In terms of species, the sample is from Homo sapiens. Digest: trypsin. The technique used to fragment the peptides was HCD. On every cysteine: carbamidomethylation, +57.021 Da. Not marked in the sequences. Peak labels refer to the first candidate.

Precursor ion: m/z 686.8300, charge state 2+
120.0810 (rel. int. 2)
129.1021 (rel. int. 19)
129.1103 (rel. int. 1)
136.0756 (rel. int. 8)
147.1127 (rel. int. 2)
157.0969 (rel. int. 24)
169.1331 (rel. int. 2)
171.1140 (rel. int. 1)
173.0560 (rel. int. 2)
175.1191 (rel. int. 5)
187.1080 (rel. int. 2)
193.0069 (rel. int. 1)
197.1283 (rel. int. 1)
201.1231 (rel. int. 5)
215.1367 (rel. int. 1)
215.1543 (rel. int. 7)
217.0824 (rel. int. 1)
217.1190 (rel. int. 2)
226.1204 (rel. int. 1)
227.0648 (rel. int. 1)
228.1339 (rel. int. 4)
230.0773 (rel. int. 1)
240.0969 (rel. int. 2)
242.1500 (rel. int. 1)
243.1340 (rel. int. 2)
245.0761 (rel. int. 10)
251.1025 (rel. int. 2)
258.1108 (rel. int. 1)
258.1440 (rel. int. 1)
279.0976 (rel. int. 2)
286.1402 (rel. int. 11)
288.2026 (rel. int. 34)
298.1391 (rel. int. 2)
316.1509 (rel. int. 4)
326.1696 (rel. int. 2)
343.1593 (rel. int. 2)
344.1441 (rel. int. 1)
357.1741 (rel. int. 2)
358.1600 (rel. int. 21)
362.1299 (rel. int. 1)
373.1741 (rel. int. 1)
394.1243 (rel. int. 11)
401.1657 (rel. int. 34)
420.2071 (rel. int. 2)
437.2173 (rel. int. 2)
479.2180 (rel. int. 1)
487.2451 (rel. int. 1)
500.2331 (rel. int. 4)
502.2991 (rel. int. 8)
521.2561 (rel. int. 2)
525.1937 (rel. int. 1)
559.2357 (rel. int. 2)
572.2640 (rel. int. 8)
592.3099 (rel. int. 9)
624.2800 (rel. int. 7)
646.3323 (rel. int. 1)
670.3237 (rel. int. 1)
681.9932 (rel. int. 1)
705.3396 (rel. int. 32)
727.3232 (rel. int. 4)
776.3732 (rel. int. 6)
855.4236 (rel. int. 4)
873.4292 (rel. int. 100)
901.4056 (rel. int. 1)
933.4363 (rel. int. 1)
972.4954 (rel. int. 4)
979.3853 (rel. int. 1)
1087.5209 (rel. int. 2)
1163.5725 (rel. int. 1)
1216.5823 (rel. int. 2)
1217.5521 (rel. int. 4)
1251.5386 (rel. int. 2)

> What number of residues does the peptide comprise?
13 residues in total.

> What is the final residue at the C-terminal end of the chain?
Lysine, K.

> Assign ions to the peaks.
147.1127 y1 +K; 420.2071 y4 +SAD; 521.2561 y5 +T; 705.3396 y7 +PS; 776.3732 y8 +A; 873.4292 y9 +P; 437.2173 y9(2+); 972.4954 y10 +V; 1087.5209 y11 +D; 157.0969 b1 +[Carbamyl]-I; 286.1402 b2 +E; 401.1657 b3 +D; 500.2331 b4 +V; 316.1509 y3-17; 855.4236 y9-18; 129.1021 a1; 258.1440 a2; 373.1741 a3; 169.1331 int. VP-28; 197.1283 int. VP; 217.0824 int. ED-28; 227.0648 int. ED-18; 245.0761 int. ED; 344.1441 int. EDV; 357.1741 int. APST; 559.2357 int. PSTSAD

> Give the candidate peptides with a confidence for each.
[Carbamyl]-IEDVPAPSTSADK (very high, 99%)